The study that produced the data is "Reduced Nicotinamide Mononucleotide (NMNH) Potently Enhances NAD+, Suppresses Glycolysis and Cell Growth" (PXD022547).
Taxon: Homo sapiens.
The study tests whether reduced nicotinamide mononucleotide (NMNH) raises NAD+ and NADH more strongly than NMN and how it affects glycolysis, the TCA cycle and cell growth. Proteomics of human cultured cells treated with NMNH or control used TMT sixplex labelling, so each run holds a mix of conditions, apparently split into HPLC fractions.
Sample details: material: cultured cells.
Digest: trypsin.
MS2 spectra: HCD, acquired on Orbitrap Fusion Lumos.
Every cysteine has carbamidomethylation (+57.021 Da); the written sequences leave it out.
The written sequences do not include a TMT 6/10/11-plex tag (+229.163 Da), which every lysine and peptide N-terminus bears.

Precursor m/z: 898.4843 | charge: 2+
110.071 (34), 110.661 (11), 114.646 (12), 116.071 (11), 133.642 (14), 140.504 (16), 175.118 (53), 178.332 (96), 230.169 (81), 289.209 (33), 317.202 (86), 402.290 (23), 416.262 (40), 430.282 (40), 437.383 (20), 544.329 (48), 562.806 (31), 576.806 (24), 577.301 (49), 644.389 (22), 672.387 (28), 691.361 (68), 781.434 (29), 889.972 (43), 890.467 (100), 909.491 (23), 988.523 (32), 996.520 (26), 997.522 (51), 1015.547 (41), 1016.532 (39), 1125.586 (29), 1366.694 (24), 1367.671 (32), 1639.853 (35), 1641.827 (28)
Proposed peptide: SINQQSGAHVELQR
Certainty: 0.99
Modifications: only the fixed ones
Monoisotopic mass: 1794.9539 Da
Precursor error: +0.1 ppm
Bonds covered: 10 of 13
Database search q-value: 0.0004
From protein: Far upstream element-binding protein 3 (FUBP3, Q96I24)
Location: 379-392
Ion assignments: 110.071 = immonium H, 175.118 = y1, 230.169 = whole tag, 289.209 = a1, 317.202 = b1, 402.290 = a2, 416.262 = y3, 430.282 = b2, 544.329 = b3, 576.806 = b9(2+), 644.389 = a4, 672.387 = b4, 781.434 = y6, 889.972 = prec-NH3(2+), 909.491 = y8, 996.520 = y9, 997.522 = b8-H2O, 1015.547 = b8, 1366.694 = y12